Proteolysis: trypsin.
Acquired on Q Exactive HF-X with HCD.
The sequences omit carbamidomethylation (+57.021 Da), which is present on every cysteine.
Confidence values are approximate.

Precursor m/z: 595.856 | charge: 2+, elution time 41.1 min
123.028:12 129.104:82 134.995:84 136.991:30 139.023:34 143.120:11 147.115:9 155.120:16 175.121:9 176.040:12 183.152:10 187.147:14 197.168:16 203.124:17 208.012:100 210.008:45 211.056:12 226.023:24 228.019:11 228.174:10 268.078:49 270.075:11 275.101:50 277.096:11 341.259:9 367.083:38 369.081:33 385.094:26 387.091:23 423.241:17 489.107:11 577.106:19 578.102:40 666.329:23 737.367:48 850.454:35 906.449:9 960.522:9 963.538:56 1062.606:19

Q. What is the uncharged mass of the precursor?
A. Computed: 1189.697 Da. Method: (m/z − 1.00728) × 2.

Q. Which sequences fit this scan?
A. KVLLAAGDTFR [confident]

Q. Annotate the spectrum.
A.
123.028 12 unassigned
129.104 82 unassigned
134.995 84 unassigned
136.991 30 unassigned
139.023 34 unassigned
143.120 11 unassigned
147.115 9 unassigned
155.120 16 unassigned
175.121 9 y1
176.040 12 unassigned
183.152 10 unassigned
187.147 14 unassigned
197.168 16 unassigned
203.124 17 unassigned
208.012 100 unassigned
210.008 45 unassigned
211.056 12 unassigned
226.023 24 unassigned
228.019 11 unassigned
228.174 10 b2
268.078 49 unassigned
270.075 11 unassigned
275.101 50 unassigned
277.096 11 unassigned
341.259 9 b3
367.083 38 unassigned
369.081 33 unassigned
385.094 26 unassigned
387.091 23 unassigned
423.241 17 y3
489.107 11 unassigned
577.106 19 unassigned
578.102 40 unassigned
666.329 23 y6
737.367 48 y7
850.454 35 y8
906.449 9 unassigned
960.522 9 unassigned
963.538 56 y9
1062.606 19 y10

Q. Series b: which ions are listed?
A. b2 and b3.

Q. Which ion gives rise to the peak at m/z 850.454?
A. m/z 850.454 is assigned as y8, that is, the last 8 residues (LAAGDTFR), charge 1+.